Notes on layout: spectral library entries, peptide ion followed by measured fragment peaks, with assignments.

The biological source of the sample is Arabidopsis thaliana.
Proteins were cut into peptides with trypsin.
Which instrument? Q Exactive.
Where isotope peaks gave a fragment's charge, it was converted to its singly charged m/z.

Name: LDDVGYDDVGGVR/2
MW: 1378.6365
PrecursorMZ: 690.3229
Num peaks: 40
136.0745 15 imm. Y
169.0959 2
175.1174 3 y_1
187.1060 12
201.1213 3 a_2
201.6127 2
229.1164 14 b_2
233.1264 19
246.0781 1
261.1210 11
329.1541 3
340.1474 2
341.1545 3
344.1424 48 b_3
357.1485 2
378.5794 2
385.8068 2
388.2266 6 y_4
395.4731 2
401.2376 2
415.2152 7
465.1396 2
465.1710 1
487.2942 13 y_5
523.6946 2
588.2929 9
602.3211 3 y_6
627.1246 2
675.3239 4
717.3466 20 y_7
880.4095 16 y_8
937.4297 100 y_9
937.6848 2
951.4739 2
1022.5043 2
1036.4946 12 y_10
1119.5607 42
1152.5286 6
1216.6113 43
1319.1959 2
Probability correct: 99%

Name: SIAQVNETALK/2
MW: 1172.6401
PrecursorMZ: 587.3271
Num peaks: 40
129.1015 8 y_1-H2O
136.0749 12
147.1117 7 y_1
173.1274 79 a_2
183.0752 4
185.1639 9
200.1018 13 int AQ
201.1221 37 b_2
213.1583 3
272.1582 4 b_3
331.2307 4 y_3
339.1389 6
400.2175 4 b_4
420.2222 9
432.2792 8 y_4
451.7480 4 y_8^2
460.2375 5
470.2418 4
519.2886 9
530.2659 4
561.3213 6 y_5
627.3166 100
643.3382 3
648.3254 5
675.3625 43 y_6
745.3673 4
759.3581 3
774.4309 68 y_7
797.4187 4
846.4164 9
854.4421 8
884.4764 8 y_8-H2O
885.4621 12 y_8-NH3
902.4892 20 y_8
938.4889 4
956.5045 5 y_9-NH3
959.4962 7
960.4407 3
962.4573 9
973.5251 100 y_9
Probability correct: 99%

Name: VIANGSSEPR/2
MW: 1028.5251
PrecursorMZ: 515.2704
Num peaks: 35
129.1017 2
136.0751 4
159.0758 1
175.1182 2 y_1
185.1640 45 a_2
186.0860 1 int AN
201.6617 1
204.8608 1
213.1587 20 b_2
213.7940 1
218.5004 1
230.6944 1
246.1122 1
255.1447 3 y_2-NH3
272.1707 18 y_2
281.5307 1
284.1949 1 b_3
354.6591 2
362.5412 1
401.2125 3 y_3
422.6212 1
469.6304 2
469.6628 2
472.2489 3
488.2442 2 y_4
507.2542 1
554.5153 2
575.2738 2 y_5
596.4350 1
632.2957 10 y_6
740.3339 2
746.3380 32 y_7
795.1629 2
800.3470 10 y_8-NH3
817.3760 100 y_8
Probability correct: 99%

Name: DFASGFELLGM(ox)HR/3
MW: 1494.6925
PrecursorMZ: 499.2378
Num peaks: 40
120.0803 33 imm. F
122.0805 3
130.0645 3
172.0748 3
175.0856 11
175.1179 7 y_1
177.1012 6 int GF-CO
190.0852 5
198.0862 5
205.0958 5 int GF
217.0959 8
235.1063 100 a_2
263.1011 25 b_2
277.1169 6 int FE
292.1273 5 int SGF
312.1764 5 y_2
315.1610 3 y_5^2
334.1374 7 b_3
335.1686 4
360.1968 7
403.1603 4 b_4-H2O
421.1692 5 b_4
452.2342 23 y_4-CH4SO
459.2101 5 y_3
506.2618 3
516.2321 40 y_4
534.2525 3
565.3170 17 y_5-CH4SO
629.3150 31 y_5
678.4000 16 y_6-CH4SO
742.3979 17 y_6
807.4439 11 y_7-CH4SO
853.4302 5 y_7-H2O
871.4399 15 y_7
1018.5076 6 y_8
1075.5280 9 y_9
1162.5607 15 y_10
1169.6007 4 y_11-CH4SO
1215.5837 3 y_11-H2O
1233.5964 15 y_11
Probability correct: 99%

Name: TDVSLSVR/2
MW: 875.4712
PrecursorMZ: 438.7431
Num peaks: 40
120.0798 4
122.0803 40
129.0649 7
129.1012 9
130.0853 7
136.0746 9
143.1165 3
145.0957 3
147.1117 14
157.1321 4
158.0912 5 y_1-NH3
159.1115 5 int VS-CO
171.0748 15
173.1269 13 int SL-CO
175.1175 20 y_1
177.1008 2
187.1063 10 int VS
187.1426 2
189.0853 16 a_2
197.1268 4
199.1788 5
201.1215 10 int SL
204.1327 2
215.1373 5
217.0800 40 b_2
265.1161 5
270.1423 3
292.1269 3
310.1735 6
316.1476 4 b_3
361.2159 14 y_3
421.2045 28
474.2996 22 y_4
533.2879 4
561.3304 100 y_5
651.3154 14
660.3978 62 y_6
675.3265 9
774.3898 5
775.4245 15 y_7
Probability correct: 99%